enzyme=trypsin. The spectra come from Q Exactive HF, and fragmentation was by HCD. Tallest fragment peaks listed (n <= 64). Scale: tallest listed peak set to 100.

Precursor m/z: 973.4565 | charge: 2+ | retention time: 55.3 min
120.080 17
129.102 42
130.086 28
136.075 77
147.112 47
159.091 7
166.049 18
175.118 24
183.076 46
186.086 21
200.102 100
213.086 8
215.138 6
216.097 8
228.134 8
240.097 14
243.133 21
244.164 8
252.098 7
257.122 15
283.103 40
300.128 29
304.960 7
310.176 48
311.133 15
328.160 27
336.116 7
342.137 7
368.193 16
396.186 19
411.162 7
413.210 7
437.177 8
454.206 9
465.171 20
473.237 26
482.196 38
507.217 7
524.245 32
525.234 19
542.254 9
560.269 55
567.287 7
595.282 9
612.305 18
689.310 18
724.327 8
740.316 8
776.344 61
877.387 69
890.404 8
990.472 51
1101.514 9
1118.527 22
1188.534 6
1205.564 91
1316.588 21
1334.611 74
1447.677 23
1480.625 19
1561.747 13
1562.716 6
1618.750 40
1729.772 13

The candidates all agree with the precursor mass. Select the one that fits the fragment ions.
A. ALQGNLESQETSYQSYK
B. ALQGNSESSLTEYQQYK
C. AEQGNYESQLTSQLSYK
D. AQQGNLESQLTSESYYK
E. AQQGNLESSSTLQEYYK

Option D. Matches among the b and y ions: 2 for A, 2 for B, 2 for C, 17 for D and 12 for E.

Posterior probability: 99%
Ion assignments: [(200.102, "b2"), (1205.564, "y10"), (136.075, "immonium Y"), (1334.611, "y11"), (877.387, "y7"), (776.344, "y6"), (560.269, "y4"), (990.472, "y8"), (310.176, "y2"), (147.112, "y1"), (183.076, "b2-NH3"), (129.102, "y1-H2O"), (1618.750, "y14"), (482.196, "b5-NH3"), (300.128, "int QGN"), (130.086, "y1-NH3"), (328.160, "b3"), (473.237, "y3"), (1447.677, "y12"), (1118.527, "y9"), (1316.588, "y11-H2O"), (186.086, "int QG"), (243.133, "int LE"), (689.310, "y5"), (612.305, "b6"), (257.122, "int QQ"), (311.133, "b3-NH3"), (1729.772, "y15-NH3"), (1561.747, "y13"), (595.282, "b6-NH3"), (1101.514, "y9-NH3"), (542.254, "y4-H2O"), (228.134, "int NL"), (216.097, "int SQ"), (724.327, "b7-NH3"), (413.210, "int QGNL"), (215.138, "int LT"), (1188.534, "y10-NH3")]